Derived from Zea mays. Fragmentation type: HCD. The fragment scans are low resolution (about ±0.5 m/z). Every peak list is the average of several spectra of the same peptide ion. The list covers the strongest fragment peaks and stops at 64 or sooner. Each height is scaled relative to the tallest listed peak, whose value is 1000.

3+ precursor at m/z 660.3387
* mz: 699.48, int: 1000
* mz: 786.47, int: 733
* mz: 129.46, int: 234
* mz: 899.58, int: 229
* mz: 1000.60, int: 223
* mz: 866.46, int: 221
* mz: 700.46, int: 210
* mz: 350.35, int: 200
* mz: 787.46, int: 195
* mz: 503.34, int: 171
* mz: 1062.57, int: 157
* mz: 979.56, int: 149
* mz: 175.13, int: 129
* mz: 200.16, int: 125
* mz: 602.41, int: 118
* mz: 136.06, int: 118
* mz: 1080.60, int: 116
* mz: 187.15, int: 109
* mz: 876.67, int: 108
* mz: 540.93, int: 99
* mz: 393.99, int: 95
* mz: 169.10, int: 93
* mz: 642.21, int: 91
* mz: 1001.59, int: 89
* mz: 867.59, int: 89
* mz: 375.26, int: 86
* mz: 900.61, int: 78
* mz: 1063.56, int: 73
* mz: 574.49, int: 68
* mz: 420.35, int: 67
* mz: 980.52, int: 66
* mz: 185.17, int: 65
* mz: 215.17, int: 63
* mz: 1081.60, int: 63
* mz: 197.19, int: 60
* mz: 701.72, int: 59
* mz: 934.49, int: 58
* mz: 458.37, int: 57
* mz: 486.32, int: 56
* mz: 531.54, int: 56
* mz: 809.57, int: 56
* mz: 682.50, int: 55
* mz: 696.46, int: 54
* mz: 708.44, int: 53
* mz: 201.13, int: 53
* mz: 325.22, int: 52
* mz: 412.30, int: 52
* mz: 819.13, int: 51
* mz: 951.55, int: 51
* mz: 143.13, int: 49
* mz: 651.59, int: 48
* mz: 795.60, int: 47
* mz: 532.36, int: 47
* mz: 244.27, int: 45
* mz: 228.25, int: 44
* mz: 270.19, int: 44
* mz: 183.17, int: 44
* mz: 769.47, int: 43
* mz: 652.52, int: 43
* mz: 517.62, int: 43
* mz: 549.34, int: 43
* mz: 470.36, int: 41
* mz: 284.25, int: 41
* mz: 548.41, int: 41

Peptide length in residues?
Number of residues: 18.

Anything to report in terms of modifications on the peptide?
Yes, this peptide carries carbamidomethylation on C6.

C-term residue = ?
Arginine [R].

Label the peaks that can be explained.
375.26 = y3+, 503.34 = y4+, 602.41 = y5+, 699.48 = y6+, 350.35 = y6++, 786.47 = y7+, 393.99 = y7++, 899.58 = y8+, 1000.60 = y9+, 420.35 = b4+, 548.41 = b5+, 708.44 = b6+, 809.57 = b7+, 866.46 = b8+, 979.56 = b9+, 1080.60 = b10+, 540.93 = b10++, 486.32 = y4-NH3+, 682.50 = y6-NH3+, 769.47 = y7-NH3+, 1062.57 = b10-H2O+, 175.13 = y1+ or b3++, 136.06 = Imm-Y, 700.46 = y6+ isotope, 787.46 = y7+ isotope, 867.59 = b8+ isotope, 900.61 = y8+ isotope, 980.52 = b9+ isotope, 1001.59 = y9+ isotope, 1081.60 = b10+ isotope

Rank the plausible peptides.
KYGAQC[+57.0215]TGITLSPVQAER (99%)